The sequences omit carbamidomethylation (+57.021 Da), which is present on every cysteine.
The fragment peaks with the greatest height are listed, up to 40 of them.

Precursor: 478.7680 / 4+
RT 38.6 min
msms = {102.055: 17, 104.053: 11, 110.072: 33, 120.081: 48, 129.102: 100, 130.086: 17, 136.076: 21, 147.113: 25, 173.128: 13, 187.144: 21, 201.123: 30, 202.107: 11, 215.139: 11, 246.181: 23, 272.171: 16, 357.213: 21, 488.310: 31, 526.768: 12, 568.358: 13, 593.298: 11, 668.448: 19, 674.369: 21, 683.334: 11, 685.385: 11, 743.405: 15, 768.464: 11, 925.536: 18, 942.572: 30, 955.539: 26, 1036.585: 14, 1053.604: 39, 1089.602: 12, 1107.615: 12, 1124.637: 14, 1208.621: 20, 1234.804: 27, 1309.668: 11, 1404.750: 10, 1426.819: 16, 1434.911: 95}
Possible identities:
  LDKVRALEQANGELEVK, probability 0.99
Modified residues: none
Calculated monoisotopic mass: 1911.0425 Da
Error: +0.2 ppm
Share of listed intensity explained: 41%
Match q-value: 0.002
Protein: Keratin, type I cytoskeletal 19 (Krt19, P19001)
Measured neutral mass: 1911.043 Da
Residues the ladder does not order: L1-K3, V4-E8, G12-E13, L14-E15
What each peak is: {"Imm-E": 102.055, "y1-H2O": 129.102, "y1-NH3": 130.086, "y1": 147.113, "a2": 201.123, "y2": 246.181, "b3": 357.213, "y4": 488.310, "y6": 674.369, "b8": 925.536, "b9-NH3": 1036.585, "b9": 1053.604, "b10-NH3": 1107.615, "b10": 1124.637}

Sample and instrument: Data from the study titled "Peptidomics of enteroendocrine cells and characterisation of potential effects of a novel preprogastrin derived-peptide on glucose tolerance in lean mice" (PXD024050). Sample: Mus musculus. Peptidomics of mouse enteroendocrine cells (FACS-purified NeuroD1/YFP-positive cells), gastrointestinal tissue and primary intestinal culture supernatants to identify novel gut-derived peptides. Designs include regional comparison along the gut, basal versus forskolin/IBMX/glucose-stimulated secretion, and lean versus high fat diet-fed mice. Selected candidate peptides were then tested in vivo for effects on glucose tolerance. Sample preparation did not include digestion with a protease. These spectra were measured on Q Exactive.